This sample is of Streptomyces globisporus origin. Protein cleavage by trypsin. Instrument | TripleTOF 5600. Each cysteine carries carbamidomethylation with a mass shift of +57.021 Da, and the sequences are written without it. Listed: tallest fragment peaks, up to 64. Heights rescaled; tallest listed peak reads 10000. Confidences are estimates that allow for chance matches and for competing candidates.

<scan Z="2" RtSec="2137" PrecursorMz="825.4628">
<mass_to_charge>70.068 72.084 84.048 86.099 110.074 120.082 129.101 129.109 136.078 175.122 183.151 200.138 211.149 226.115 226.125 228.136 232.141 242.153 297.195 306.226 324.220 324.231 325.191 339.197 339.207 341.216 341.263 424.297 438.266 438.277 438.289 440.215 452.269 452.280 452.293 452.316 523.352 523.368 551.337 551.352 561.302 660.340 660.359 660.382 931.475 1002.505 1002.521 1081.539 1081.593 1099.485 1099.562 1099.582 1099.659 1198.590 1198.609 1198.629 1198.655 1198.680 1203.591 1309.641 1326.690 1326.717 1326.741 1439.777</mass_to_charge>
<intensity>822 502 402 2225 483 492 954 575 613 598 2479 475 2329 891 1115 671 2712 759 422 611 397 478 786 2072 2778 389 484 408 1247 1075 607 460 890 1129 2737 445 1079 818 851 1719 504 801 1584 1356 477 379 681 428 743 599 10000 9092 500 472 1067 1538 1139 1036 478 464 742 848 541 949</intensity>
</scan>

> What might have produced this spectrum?
* LPIQVPAGVDVTIDGR | 99%

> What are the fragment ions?
175.122 [y_1], 232.141 [y_2], 561.302 [y_5], 660.359 [y_6], 931.475 [y_9], 1002.521 [y_10], 1099.582 [y_11], 1198.655 [y_12], 1326.690 [y_13], 1439.777 [y_14], 324.231 [b_3], 452.293 [b_4], 551.352 [b_5], 183.151 [a_2], 228.136 [AGV internal], 440.215 [PAGVD internal], 70.068 [immonium P], 86.099 [immonium L/I]

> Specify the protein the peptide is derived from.
Large ribosomal subunit protein uL6 (rplF, A0ABM9GR88), residues 7 to 22.